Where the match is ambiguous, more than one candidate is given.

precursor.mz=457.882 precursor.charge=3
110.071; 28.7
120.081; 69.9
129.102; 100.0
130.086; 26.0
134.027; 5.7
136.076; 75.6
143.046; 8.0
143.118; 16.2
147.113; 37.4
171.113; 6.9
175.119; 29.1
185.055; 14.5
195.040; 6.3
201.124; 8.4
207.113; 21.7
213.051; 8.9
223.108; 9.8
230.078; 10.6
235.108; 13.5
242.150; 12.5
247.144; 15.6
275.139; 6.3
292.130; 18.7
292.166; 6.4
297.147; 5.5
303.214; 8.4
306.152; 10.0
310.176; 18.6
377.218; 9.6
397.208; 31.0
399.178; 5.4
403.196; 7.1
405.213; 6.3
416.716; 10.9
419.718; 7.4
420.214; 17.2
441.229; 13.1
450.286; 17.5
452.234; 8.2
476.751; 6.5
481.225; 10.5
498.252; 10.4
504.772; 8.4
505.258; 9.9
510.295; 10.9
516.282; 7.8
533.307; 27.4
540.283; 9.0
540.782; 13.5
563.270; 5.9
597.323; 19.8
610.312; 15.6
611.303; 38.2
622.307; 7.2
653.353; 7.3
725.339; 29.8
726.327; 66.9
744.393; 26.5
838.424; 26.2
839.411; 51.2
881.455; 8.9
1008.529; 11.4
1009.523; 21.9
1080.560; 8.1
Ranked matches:
- DNFNHFSLSYK [0.99]
Modified residues: none
Calculated monoisotopic mass: 1370.6255 Da
Explained intensity: 43%
Bonds covered: 9 of 10
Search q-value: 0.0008
Observed mass: 1370.624 Da
Termini: one end was not made by the enzyme
Assigned peaks: 110.07 Imm-H; 120.08 Imm-F; 129.10 y1-H2O; 130.09 y1-NH3; 136.08 Imm-Y; 147.11 y1; 213.05 b2-NH3; 230.08 b2; 292.17 y2-H2O; 310.18 y2; 397.21 y3; 399.18 int. FNH; 441.23 y7 2+; 498.25 y8 2+; 510.30 y4; 563.27 y9-NH3 2+; 597.32 y5; 744.39 y6; 881.46 y7

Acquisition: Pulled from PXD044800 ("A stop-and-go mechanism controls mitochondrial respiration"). Species of origin: Saccharomyces cerevisiae. Mitochondria solubilised in digitonin for blue-native PAGE slices, or in Laemmli buffer for SDS-PAGE sections; in-gel tryptic digestion; nano-LC C18 reversed phase; Orbitrap Exploris 480, positive mode, data-dependent HCD MS/MS, label-free. Sample conditions: material: mitochondria. The digesting enzyme was trypsin. Which instrument? Orbitrap Exploris 480.